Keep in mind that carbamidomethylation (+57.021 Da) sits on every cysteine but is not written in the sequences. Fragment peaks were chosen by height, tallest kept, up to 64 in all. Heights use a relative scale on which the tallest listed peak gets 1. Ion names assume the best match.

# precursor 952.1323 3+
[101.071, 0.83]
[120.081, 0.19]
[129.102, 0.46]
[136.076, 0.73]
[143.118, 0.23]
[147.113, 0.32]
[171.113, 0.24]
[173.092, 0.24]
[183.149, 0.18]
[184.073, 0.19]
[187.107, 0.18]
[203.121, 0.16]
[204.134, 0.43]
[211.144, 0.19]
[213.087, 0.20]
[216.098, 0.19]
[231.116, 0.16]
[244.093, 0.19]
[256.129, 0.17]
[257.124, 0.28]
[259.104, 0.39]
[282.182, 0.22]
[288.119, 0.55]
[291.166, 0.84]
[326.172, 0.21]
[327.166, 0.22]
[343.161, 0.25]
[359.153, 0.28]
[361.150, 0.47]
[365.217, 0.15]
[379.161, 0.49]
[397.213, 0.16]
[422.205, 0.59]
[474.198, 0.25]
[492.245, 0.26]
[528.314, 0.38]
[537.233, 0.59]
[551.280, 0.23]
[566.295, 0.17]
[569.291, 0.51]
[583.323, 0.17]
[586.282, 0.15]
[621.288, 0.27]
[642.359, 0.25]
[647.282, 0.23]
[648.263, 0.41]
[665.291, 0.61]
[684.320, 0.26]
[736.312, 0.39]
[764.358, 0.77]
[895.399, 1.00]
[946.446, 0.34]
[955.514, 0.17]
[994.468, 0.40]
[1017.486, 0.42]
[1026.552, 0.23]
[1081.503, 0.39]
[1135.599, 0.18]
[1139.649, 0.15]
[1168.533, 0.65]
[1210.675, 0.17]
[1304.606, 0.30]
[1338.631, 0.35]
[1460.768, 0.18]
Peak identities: y1 +K (147.113), y2 +G (204.134), y3 +S (291.166), y4 +M (422.205), y5 +D (537.233), y6 +Q (665.291), y7 +V (764.358), y8 +M (895.399), y9 +V (994.468), y10 +S (1081.503), y11 +S (1168.533), y13 +GI (1338.631), b3 +YSQ (379.161), b4 +I (492.245), b5 +E (621.288), b6 +D (736.312), b8 +PL (946.446), b9 +A (1017.486), b12 +TAD (1304.606), y1-H2O (129.102), y2-NH3 (187.107), y6-H2O (647.282), y6-NH3 (648.263), b3-H2O (361.150), int. LG-CO (143.118), int. LG (171.113), int. AT (173.092), int. PL-CO (183.149), int. VM-CO (203.121), int. PL (211.144), int. DP (213.087), int. SQ (216.098), int. VM (231.116), int. QD (244.093), int. PLA (282.182), int. TAD (288.119), int. DPL (326.172), int. VQD (343.161), int. ATAD (359.153), int. MVQD (474.198), int. PLATAD (569.291), Q immonium (101.071), Y immonium (136.076)
Rank 1: YSQIEDPLATADVLGISSVMVQDMSGK
Estimated probability: 99%
Theoretical neutral mass: 2853.3776 Da
Precursor mass error: -0.9 ppm
Matched intensity: 79%
Backbone bonds with an ion: 19 of 26
From protein: arginine--tRNA ligase (NCU08195, Q7S3P2)
Location: 568-594
Taxon: Neurospora crassa
Order taken from the database: Y1-Q3, P7-L8, T10-D12, V13-L14, G15-I16

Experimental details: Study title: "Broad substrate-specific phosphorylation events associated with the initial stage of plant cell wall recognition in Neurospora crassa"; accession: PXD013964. The sample was prepared from Neurospora crassa. Sample conditions: strain: FGSC 2489; genotype: wild type; medium: Vogel's salts, pre-grown on 2% sucrose; treatment: glucomannodextrins; dose: 2 mM; time: 2 minute. The sample was digested using trypsin. Measurements were performed with Q Exactive as the instrument.